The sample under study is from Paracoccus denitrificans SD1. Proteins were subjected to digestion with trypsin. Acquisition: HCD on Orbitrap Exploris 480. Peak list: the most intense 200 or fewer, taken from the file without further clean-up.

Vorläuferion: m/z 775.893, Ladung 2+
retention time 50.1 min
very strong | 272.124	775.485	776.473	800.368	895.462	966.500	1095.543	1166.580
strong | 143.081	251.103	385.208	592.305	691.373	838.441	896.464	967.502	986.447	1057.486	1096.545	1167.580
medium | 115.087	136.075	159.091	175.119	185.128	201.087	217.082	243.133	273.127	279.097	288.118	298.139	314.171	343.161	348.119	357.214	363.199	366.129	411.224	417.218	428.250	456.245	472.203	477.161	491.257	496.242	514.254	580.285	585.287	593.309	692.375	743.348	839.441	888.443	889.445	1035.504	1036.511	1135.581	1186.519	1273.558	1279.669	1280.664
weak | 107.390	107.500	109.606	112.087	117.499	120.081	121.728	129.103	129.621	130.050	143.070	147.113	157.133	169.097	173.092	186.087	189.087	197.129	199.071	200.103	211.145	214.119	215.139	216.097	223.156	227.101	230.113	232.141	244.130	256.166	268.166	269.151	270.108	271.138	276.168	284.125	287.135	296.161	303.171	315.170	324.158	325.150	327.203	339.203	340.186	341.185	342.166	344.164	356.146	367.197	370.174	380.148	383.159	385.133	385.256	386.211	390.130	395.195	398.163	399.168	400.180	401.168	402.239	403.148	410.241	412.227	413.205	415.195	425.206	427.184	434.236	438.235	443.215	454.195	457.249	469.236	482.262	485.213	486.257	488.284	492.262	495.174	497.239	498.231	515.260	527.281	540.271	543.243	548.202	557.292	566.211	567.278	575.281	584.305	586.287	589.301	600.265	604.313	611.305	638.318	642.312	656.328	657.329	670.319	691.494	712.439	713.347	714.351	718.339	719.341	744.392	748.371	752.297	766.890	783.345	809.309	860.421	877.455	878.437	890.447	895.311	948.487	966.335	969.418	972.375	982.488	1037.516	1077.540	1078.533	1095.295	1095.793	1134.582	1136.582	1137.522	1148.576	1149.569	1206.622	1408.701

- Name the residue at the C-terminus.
  R, that is, arginine.

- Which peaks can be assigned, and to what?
  y1+ 175.12
y2+ 276.17
y3+ 363.20
y4+ 434.24
y5+ 491.26
y6+ 592.31
y7+ 691.37
y8+ 838.44
y9+ 895.46
y10+ 966.50
y11+ 1095.54
y12+ 1166.58
y13+ 1279.67
y14+ 1408.70
b2+ 143.08
b3+ 272.12
b4+ 385.21
b5+ 456.25
b6+ 585.29
b7+ 656.33
b8+ 713.35
b9+ 860.42
y6-NH3+ 575.28
y9-H2O+ 877.46
y9-NH3+ 878.44
y10-H2O+ 948.49
y11-H2O+ 1077.54
y12-H2O+ 1148.58
b4-H2O+ 367.20
b5-H2O+ 438.24
b6-H2O+ 567.28
b7-H2O+ 638.32
a2+ 115.09
a3+ 244.13
a4+ 357.21
a5+ 428.25
a6+ 557.29
prec-H2O++ 766.89
int. LA-CO 157.13
int. AE-CO 173.09
int. LA 185.13
int. ST 189.09
int. AE 201.09
int. EL-CO 215.14
int. GAS 216.10
int. TGA 230.11
int. EL 243.13
int. AEL-H2O 296.16
int. AEL 314.17
int. ELAE 443.22
R-NH3 immonium 112.09
F immonium 120.08
b3+ M+1 273.13
b4+ M+1 386.21
b5+ M+1 457.25
y5+ M+1 492.26
b6+ M+1 586.29
y6+ M+1 593.31
b7+ M+1 657.33
y7+ M+1 692.38
b8+ M+1 714.35
y8+ M+1 839.44
y9+ M+1 896.46
y10+ M+1 967.50
y11+ M+1 1096.55
y12+ M+1 1167.58
y13+ M+1 1280.66

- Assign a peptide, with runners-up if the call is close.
  AAELAEAGFVTGASTR
Estimated probability: 99%
Next best: n/a
Looks chimeric with: DYSEAWGYYGQGR (2+, m/z 776.33): y2+ 232.14, b2+ 279.10, b3+ 366.13, y4+ 417.22, b4+ 495.17, b5+ 566.21, y5+ 580.29, y6+ 743.35, y7+ 800.37, b7+ 809.31, b8+ 972.38, y8+ 986.45, y9+ 1057.49, y10+ 1186.52, y11+ 1273.56